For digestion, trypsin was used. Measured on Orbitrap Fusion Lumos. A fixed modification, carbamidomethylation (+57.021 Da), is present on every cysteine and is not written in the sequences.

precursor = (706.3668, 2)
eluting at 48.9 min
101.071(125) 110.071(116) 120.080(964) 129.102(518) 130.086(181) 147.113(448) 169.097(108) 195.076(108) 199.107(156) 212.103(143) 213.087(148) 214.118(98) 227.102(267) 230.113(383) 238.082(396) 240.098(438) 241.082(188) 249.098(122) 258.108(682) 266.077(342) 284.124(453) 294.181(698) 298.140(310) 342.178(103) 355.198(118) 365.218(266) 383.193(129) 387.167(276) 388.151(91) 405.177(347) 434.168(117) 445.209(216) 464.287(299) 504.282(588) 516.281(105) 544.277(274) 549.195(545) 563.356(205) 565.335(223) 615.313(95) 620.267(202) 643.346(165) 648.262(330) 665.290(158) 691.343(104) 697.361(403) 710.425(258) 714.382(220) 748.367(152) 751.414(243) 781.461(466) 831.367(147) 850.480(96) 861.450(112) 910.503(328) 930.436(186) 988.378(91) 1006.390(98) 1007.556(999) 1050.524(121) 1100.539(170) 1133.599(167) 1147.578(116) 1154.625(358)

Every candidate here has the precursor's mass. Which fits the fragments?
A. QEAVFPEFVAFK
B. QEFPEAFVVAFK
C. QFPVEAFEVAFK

Pick B, QEFPEAFVVAFK.

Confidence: secure, 99%
What each peak is:
  1007.556 y9
  120.080 imm(F)
  294.181 y2
  258.108 b2
  504.282 y9²⁺
  129.102 y1-H2O
  781.461 y7
  147.113 y1
  240.098 b2-H2O
  697.361 prec-H2O²⁺
  230.113 a2
  1154.625 y10
  405.177 b3
  910.503 y8
  298.140 int. PEA
  464.287 y4
  387.167 b3-H2O
  544.277 int. PEAFV
  227.102 int. PE
  365.218 y3
  710.425 y6
  445.209 int. FPEA
  563.356 y5
  241.082 b2-NH3
  930.436 b8-H2O
  130.086 y1-NH3
  1100.539 b10-H2O
  643.346 int. PEAFVV
  199.107 int. PE-CO
  831.367 b7-H2O
  101.071 a1
  388.151 b3-NH3